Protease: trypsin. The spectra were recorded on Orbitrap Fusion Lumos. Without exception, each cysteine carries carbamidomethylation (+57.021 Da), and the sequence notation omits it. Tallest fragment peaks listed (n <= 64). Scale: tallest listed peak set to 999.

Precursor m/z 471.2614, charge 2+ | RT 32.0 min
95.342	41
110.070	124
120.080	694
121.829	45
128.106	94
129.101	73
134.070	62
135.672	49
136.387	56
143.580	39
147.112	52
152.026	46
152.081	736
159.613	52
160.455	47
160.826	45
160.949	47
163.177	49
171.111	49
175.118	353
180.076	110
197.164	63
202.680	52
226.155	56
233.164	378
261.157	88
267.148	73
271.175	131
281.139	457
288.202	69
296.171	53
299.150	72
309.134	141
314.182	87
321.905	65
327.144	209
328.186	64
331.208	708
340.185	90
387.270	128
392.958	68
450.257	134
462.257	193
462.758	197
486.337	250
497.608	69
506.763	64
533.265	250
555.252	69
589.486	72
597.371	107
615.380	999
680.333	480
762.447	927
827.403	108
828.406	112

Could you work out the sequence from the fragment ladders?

From precursor m/z 471.2614 and charge 2+, the neutral mass comes to 940.508 Da.

y ions: C-terminus first, starting mass water plus a proton (19.018):
y1 175.118: +156.100 = R
y2 288.202: +113.084 = L/I
y3 387.270: +99.068 = V
y4 486.337: +99.067 = V
y5 615.380: +129.043 = E
y6 762.447: +147.067 = F
Delta (MH+ - last y): 179.07 = H with the terminal +42.01

b ions, from the N-terminus, starting at a proton (1.007):
b1 180.076: +179.069 = H with the terminal +42.01
b2 327.144: +147.068 = F
b4 555.252: +228.108 = possibly D + L/I, or E + V, or M + P
Spacing between the final b ion and MH+ minus water: 368.25 = a gap of unknown composition

Answer: the peptide is (+42.01)-HFEVVIR, with calculated mass 940.513 Da. The ladders do not distinguish L from I.

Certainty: 90%
Annotation: 110.070 [Imm-H], 120.080 [Imm-F], 152.081 [a1], 175.118 [y1], 180.076 [b1], 271.175 [y2-NH3], 288.202 [y2], 299.150 [a2], 309.134 [b2-H2O], 327.144 [b2], 328.186 [internal EVV], 387.270 [y3], 462.257 [precursor-H2O 2+], 462.758 [precursor-H2O 2+ 13C], 486.337 [y4], 555.252 [b4], 597.371 [y5-H2O], 615.380 [y5], 762.447 [y6]